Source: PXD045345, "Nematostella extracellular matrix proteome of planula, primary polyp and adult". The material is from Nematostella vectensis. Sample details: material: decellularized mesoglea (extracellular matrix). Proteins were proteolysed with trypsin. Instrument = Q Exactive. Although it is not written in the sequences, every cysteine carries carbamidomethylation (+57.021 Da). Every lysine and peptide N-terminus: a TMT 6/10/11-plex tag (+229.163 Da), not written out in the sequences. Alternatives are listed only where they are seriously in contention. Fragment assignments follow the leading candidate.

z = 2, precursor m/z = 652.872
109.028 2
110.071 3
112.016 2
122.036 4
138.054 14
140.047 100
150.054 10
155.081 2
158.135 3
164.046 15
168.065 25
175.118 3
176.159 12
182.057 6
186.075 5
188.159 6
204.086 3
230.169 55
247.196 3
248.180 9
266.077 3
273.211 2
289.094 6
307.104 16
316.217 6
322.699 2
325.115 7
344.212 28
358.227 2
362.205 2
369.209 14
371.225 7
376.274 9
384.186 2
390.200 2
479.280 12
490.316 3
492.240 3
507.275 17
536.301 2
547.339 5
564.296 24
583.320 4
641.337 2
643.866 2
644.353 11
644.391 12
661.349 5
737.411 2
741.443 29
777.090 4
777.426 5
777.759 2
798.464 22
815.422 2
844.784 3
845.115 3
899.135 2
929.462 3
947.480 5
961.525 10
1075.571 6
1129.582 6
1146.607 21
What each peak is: 230.169 whole tag, 316.217 a1, 322.699 y4++, 344.212 b1, 371.225 y5++, 376.274 y1, 479.280 a2, 490.316 y2, 507.275 b2, 536.301 a3, 547.339 y3, 564.296 b3, 643.866 prec-H2O++, 644.353 prec-NH3++, 644.391 y4, 661.349 b4, 741.443 y5, 798.464 y6, 815.422 b6, 929.462 b7, 961.525 y7
Call: NYGPPGNK
Estimated probability: 99%
Modifications: only the fixed ones; Chemical formula: C53[13C]8H95N13[15N]2O16; Explained intensity: 43%; Bond coverage: 7 of 7; Source protein: AAA+ ATPase domain-containing protein (NEMVEDRAFT_v1g159788, A7RKK0); Precursor neutral mass: 1303.729 Da